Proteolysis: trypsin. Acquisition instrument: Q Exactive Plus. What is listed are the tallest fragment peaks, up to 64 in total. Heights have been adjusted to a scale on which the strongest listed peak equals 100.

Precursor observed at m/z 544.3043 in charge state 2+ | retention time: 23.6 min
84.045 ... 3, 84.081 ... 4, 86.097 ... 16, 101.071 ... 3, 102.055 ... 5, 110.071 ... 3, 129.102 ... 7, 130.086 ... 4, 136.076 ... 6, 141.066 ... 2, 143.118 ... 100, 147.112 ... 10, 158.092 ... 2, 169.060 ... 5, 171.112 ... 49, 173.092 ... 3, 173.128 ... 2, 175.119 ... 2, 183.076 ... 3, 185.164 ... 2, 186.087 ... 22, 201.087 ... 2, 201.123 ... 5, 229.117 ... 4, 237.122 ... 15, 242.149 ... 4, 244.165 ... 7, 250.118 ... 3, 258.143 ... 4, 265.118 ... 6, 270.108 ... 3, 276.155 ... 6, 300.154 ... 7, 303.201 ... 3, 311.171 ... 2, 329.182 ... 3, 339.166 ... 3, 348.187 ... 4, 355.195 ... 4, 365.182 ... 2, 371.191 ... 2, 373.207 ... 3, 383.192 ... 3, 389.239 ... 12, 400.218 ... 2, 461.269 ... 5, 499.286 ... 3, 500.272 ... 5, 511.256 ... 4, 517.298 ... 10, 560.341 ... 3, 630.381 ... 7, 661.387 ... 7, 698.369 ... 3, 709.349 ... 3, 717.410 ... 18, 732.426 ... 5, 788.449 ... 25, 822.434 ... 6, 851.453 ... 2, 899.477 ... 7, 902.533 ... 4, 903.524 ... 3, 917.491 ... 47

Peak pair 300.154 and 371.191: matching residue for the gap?
The difference is 71.037, which corresponds to alanine (A), residue mass 71.037.

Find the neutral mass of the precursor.
With 1.00728 as the proton mass, (m/z − 1.00728) × 2 = 1086.594 Da.

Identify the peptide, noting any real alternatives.
AVEASLQLEK, 99%

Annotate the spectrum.
84.045 -> E-H2O immonium, 84.081 -> K-NH3 immonium, 86.097 -> L/I immonium, 101.071 -> Q immonium, 102.055 -> E immonium, 129.102 -> y1-H2O, 130.086 -> y1-NH3, 143.118 -> a2, 147.112 -> y1, 171.112 -> b2, 173.092 -> int EA-CO, 173.128 -> int SL-CO, 183.076 -> int EA-H2O, 201.087 -> int EA, 201.123 -> int SL, 229.117 -> int VE, 242.149 -> int LQ, 258.143 -> y2-H2O, 276.155 -> y2, 300.154 -> b3, 311.171 -> int SLQ-H2O, 329.182 -> int SLQ, 371.191 -> b4, 389.239 -> y3, 400.218 -> int ASLQ, 499.286 -> y4-H2O, 500.272 -> y4-NH3, 517.298 -> y4, 630.381 -> y5, 717.410 -> y6, 788.449 -> y7, 899.477 -> y8-H2O, 917.491 -> y8

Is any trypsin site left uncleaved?
Missed sites: 0.

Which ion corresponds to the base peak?
It is a2 at m/z 143.118: the first 2 residues (AV), charge 1+, minus CO.